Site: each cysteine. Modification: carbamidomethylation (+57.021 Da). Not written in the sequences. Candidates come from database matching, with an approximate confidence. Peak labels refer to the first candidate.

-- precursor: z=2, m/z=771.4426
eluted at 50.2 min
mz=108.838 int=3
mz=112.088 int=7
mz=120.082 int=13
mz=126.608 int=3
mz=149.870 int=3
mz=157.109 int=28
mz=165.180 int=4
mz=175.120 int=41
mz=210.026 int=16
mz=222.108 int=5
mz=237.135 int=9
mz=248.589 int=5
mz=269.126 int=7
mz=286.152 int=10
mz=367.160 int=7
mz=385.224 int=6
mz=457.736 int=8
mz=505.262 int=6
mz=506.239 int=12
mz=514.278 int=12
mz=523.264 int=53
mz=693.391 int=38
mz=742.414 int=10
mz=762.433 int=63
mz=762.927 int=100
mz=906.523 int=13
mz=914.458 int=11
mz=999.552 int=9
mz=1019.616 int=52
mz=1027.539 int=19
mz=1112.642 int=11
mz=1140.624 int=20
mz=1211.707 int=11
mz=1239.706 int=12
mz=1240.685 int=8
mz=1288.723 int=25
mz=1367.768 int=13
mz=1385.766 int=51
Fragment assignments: 175.120 is y1+ | 906.523 is y7+ | 1019.616 is y8+ | 1288.723 is y11+ | 1385.766 is y12+ | 693.391 is y12++ | 523.264 is b5+ | 914.458 is b8+ | 457.736 is b8++ | 1027.539 is b9+ | 514.278 is b9++ | 1140.624 is b10+ | 1239.706 is b11+ | 1367.768 is b12+ | 157.109 is y1-H2O+ | 286.152 is y2-NH3+ | 385.224 is y3-NH3+ | 237.135 is b2-NH3+ | 506.239 is b5-NH3+ | 505.262 is b9-H2O++ | 999.552 is a9+ | 1112.642 is a10+ | 1211.707 is a11+ | 762.433 is parent-H2O++ | 762.927 is parent-NH3++ | 112.088 is imm. R-NH3 | 120.082 is imm. F
First choice: RPPGDIMFLLVQR (0.99)
Chemical formula: C70H116N20O17S; Error: +10.3 ppm; Explained intensity: 90%; Bond coverage: 9 of 12; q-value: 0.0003

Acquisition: The proteins underwent trypsin digestion. Acquisition instrument: Q Exactive.